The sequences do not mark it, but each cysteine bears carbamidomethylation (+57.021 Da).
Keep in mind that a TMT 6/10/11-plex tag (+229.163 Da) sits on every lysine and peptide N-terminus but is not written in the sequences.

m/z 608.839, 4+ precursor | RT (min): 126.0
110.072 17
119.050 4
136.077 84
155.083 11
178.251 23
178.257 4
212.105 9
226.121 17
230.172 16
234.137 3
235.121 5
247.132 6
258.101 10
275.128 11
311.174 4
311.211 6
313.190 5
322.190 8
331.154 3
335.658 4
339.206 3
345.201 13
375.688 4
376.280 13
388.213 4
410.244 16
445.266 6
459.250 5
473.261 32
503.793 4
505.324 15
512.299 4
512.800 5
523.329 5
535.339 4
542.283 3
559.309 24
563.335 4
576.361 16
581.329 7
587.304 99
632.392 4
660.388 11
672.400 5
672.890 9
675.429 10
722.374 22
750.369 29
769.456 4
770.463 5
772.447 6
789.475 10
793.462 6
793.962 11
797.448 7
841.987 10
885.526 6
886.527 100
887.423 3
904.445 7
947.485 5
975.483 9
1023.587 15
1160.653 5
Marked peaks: 886.527 [y6] | 587.304 [b3] | 136.077 [immonium Y] | 473.261 [b2] | 750.369 [b4] | 559.309 [a3] | 722.374 [a4] | 226.121 [internal-PGA] | 110.072 [immonium H] | 410.244 [internal-PGAIA] | 230.172 [cleaved tag] | 576.361 [y3] | 1023.587 [y7] | 505.324 [y2] | 345.201 [b1] | 376.280 [y1] | 155.083 [internal-PG] | 793.962 [y13^2+ 13C] | 275.128 [internal-HH] | 789.475 [y5] | 675.429 [y4] | 841.987 [y14^2+] | 212.105 [internal-PN] | 975.483 [b7] | 672.890 [y10^2+] | 322.190 [internal-AIH] | 904.445 [b6] | 772.447 [y5-NH3] | 247.132 [internal-HH-CO] | 445.266 [a2] | 793.462 [y13^2+] | 313.190 [internal-GAIA] | 512.800 [y7^2+ 13C] | 459.250 [internal-AIHH] | 235.121 [internal-HP] | 523.329 [internal-PGAIAI] | 947.485 [a7] | 1160.653 [y8] | 512.299 [y7^2+] | 388.213 [internal-IHH] | 311.174 [internal-PNV] | 339.206 [internal-PGAI] | 887.423 [b6-NH3]
Top candidate: DQNYPGAIAIHHPNVAEK, 0.99
Mods: only the fixed ones; Formula: C103[13C]8H172N28[15N]2O31; Share of listed intensity explained: 85%; Bond coverage: 16 of 17; Residues whose order the peaks leave open: A9-I10

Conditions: Sample: Desulfitobacterium hafniense DCB-2. Conditions of this sample: strain: DCB-2; material: cells; extract: OFF-Gel peptide fraction; fraction: 07. Enzyme used for proteolysis: trypsin. Acquired on Orbitrap Fusion Lumos with HCD.